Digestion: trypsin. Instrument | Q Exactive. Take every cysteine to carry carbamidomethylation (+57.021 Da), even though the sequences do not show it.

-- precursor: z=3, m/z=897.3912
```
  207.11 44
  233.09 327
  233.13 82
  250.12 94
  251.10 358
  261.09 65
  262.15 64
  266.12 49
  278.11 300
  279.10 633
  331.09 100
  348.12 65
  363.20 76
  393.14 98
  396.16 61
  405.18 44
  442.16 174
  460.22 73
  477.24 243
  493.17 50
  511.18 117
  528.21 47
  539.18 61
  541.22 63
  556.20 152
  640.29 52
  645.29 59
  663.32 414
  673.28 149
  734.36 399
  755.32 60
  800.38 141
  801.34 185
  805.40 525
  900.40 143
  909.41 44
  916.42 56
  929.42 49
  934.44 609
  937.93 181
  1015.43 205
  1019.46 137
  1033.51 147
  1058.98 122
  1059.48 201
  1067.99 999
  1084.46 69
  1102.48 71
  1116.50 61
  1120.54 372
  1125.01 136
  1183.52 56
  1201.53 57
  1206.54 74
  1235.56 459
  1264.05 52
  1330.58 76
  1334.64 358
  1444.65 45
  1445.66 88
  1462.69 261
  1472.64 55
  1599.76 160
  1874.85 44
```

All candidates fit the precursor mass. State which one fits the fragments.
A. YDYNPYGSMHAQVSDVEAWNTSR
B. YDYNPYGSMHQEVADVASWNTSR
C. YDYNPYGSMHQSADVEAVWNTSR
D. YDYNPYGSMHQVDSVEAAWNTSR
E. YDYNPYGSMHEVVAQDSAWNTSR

D fits best.

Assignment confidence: 99%
Annotated peaks:
1067.99,y19^2
279.10,b2
934.44,y8
805.40,y7
1235.56,y11
663.32,y5
734.36,y6
1120.54,y10
1334.64,y12
251.10,a2
278.11,internal YN
1462.69,y13
477.24,y4
1059.48,y19-NH3^2
937.93,y17^2
442.16,b3
1599.76,y14
556.20,b4
673.28,internal PYGSMH
1033.51,y9
900.40,y16-H2O^2
800.38,y14^2
1019.46,y18^2
1125.01,y20^2
1058.98,y19-H2O^2
393.14,internal DYN
250.12,internal YN-CO
1445.66,y13-NH3
363.20,y3
1206.54,y21^2
460.22,y4-NH3
261.09,b2-H2O
262.15,y2
539.18,b4-NH3
1116.50,y20-NH3^2
916.42,y8-H2O
1264.05,y22^2
266.12,internal HQ
929.42,y17-NH3^2
528.21,a4
909.41,y16^2
1874.85,y17
405.18,internal PYGS